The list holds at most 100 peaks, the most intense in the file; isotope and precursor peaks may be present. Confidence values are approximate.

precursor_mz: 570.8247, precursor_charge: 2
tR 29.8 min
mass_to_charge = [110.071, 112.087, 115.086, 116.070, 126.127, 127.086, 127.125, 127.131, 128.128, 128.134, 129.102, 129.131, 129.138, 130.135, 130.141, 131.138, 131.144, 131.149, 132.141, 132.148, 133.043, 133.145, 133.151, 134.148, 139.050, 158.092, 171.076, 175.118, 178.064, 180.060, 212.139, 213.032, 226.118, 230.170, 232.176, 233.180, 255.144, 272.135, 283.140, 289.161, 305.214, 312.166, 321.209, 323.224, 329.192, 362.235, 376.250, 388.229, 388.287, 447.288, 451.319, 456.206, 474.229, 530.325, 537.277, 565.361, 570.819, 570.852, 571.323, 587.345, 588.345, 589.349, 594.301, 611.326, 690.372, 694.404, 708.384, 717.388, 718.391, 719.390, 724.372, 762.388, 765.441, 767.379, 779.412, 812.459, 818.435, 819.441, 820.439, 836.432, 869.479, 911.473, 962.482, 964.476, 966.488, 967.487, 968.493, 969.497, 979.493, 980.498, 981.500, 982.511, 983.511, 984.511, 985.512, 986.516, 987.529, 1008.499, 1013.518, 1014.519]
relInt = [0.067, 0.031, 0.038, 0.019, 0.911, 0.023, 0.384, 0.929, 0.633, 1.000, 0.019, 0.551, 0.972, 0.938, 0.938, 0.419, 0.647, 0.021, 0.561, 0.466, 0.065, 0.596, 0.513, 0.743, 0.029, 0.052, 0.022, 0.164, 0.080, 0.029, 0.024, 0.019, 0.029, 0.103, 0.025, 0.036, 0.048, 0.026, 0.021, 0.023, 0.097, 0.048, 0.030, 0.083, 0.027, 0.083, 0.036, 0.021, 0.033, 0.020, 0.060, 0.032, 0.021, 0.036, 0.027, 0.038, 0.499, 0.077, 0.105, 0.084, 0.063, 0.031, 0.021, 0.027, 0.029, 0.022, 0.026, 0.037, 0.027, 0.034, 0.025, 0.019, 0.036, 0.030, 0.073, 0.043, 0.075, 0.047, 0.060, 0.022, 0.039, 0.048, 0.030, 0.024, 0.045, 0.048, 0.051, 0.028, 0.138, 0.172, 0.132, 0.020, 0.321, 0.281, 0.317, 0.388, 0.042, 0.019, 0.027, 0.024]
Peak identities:
175.118: y1
329.192: y3
611.326: y6
779.412: y8
362.235: b1
530.325: b3
587.345: b4
812.459: b6
869.479: b7
158.092: y1-17
255.144: y2-17
312.166: y3-17
537.277: y5-17
594.301: y6-17
762.388: y8-17
112.087: immonium R-17
305.214: intact tag
126.127: tag reporter
127.125: tag reporter
127.131: tag reporter
128.128: tag reporter
128.134: tag reporter
129.131: tag reporter
129.138: tag reporter
130.135: tag reporter
130.141: tag reporter
131.138: tag reporter
131.144: tag reporter
131.149: tag reporter
132.141: tag reporter
132.148: tag reporter
133.145: tag reporter
133.151: tag reporter
134.148: tag reporter
588.345: b4 13C
589.349: b4 13C2
Best match: [TMTpro]-GPAGPQGPR (leaning, 70%)
Neutral mass: 1139.635 Da

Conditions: Species sampled: Homo sapiens. Proteins were subjected to digestion with trypsin. Instrument used: Orbitrap Exploris 480. Fragmentation used: HCD.